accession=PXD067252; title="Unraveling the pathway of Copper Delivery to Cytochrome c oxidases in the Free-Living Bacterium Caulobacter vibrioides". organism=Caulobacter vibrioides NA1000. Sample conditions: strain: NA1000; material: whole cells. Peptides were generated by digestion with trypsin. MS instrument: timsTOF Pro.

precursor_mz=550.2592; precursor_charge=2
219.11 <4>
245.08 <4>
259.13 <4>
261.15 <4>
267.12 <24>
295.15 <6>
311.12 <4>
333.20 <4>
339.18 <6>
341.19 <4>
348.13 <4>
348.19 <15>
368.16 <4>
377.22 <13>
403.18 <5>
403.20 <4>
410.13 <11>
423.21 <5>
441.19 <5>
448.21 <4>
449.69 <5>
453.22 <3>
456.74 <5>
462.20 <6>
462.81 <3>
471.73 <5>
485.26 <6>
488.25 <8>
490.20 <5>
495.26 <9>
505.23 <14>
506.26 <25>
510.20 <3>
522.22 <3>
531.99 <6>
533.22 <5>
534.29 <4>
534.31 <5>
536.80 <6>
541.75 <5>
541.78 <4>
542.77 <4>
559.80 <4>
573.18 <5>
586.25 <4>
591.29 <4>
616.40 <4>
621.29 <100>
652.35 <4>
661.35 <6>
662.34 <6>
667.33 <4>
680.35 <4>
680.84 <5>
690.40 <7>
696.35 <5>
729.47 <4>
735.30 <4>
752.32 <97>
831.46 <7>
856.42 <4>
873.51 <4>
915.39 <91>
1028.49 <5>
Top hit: ALYMDETTR (99%)
Modified residues: none
Elemental formula: C46H74N12O17S
Precursor mass error: +2.1 ppm
Explained intensity: 57%
Cleavages seen: 6 of 8
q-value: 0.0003
From protein: N-formylglutamate deformylase (CCNA_00780, A0A0H3C4L3)
Organism: Caulobacter vibrioides
Precursor neutral mass: 1098.504 Da
Residues the ladder does not order: T7-R9
Peak annotations: int DE at 245.08; b3 at 348.19; y6-NH3++ at 368.16; y3 at 377.22; y4-H2O at 488.25; y4 at 506.26; prec-NH3++ at 541.75; y5 at 621.29; y6-NH3 at 735.30; y6 at 752.32; y7 at 915.39; y8 at 1028.49